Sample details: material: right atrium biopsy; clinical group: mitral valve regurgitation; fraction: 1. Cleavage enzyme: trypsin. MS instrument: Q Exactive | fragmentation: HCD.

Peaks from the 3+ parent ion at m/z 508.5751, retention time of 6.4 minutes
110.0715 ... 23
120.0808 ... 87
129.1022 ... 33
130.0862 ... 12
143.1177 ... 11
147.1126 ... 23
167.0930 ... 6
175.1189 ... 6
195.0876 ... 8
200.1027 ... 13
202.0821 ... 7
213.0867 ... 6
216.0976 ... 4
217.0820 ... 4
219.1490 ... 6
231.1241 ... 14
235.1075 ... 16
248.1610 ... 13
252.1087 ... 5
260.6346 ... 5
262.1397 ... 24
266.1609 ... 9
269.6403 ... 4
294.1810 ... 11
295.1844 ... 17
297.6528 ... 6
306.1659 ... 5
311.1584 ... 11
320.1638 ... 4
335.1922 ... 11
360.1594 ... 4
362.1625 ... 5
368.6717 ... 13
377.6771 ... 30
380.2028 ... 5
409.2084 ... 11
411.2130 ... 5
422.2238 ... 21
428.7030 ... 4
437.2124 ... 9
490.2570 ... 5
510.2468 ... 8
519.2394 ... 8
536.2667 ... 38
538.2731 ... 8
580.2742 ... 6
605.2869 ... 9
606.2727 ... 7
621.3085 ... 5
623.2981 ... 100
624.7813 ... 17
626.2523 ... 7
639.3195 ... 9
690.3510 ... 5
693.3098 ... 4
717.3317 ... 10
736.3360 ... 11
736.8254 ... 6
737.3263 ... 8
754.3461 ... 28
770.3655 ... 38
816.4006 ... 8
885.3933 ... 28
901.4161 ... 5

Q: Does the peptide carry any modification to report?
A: Nope.

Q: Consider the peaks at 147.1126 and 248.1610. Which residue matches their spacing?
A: The gap equals 101.0484 and corresponds to threonine (T), which has a residue mass of 101.0477.

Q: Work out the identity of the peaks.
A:
- immonium H, 110.0715
- immonium F, 120.0808
- y1-H2O, 129.1022
- y1-NH3, 130.0862
- y1, 147.1126
- int(SN), 202.0821
- int(NT), 216.0976
- int(TD), 217.0820
- int(FS), 235.1075
- y2, 248.1610
- int(HN), 252.1087
- b5-H2O++, 260.6346
- b2, 266.1609
- b5++, 269.6403
- b6-H2O++, 311.1584
- b6++, 320.1638
- y3, 335.1922
- b7-H2O++, 368.6717
- b7++, 377.6771
- b3, 380.2028
- y4, 422.2238
- y5-NH3, 519.2394
- y5, 536.2667
- b5, 538.2731
- y6-H2O, 605.2869
- y6-NH3, 606.2727
- b6-H2O, 621.3085
- y6, 623.2981
- b6, 639.3195
- b7-H2O, 736.3360
- b7-NH3, 737.3263
- b7, 754.3461
- y7, 770.3655
- y8, 885.3933
- b8, 901.4161

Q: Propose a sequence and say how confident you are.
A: KHNTGTDFSNSSTK
Assignment confidence: very high, 99%

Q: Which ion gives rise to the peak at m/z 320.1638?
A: m/z 320.1638 is due to b6++, that is, the first 6 residues (KHNTGT), charge 2+.

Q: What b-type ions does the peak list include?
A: b2, b3, b5, b6, b7 and b8.